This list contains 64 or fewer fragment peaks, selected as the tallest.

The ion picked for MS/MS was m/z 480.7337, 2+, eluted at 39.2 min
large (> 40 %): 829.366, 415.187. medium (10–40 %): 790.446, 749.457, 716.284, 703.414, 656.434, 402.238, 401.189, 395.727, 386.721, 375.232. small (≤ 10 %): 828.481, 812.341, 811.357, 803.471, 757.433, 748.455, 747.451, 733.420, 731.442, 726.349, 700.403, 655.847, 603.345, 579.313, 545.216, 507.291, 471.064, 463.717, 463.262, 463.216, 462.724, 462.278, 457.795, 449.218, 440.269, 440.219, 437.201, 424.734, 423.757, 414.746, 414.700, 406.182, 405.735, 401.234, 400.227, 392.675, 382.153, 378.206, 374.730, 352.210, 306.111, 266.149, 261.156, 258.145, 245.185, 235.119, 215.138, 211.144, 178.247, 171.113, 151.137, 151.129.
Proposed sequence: HPM[Oxidation]YGNIL
Probability correct: 0.99
Modifications: oxidation on M3
Matched intensity: 46%
Backbone bonds with an ion: 5 of 7
Ion assignments: 245.185 -> y(2); 579.313 -> y(5); 726.349 -> y(6); 235.119 -> b(2); 382.153 -> b(3); 545.216 -> b(4); 716.284 -> b(6); 829.366 -> b(7); 415.187 -> b(7)^2; 811.357 -> b(7)-H2O; 812.341 -> b(7)-NH3; 406.182 -> b(7)-H2O^2

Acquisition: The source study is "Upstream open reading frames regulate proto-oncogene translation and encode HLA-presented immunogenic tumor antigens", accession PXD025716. Biological source: Homo sapiens. Conditions of this sample: material: CD34-enriched hematopoietic progenitor cells from mobilized blood; clinical group: benign (no hematological malignancy); extract: HLA class I peptides (W6/32 immunoaffinity); method: nano-LC-MS/MS, Orbitrap Fusion Lumos, CID, positive. Data were acquired on peptides that had not been treated with a protease. Fragmentation: CID.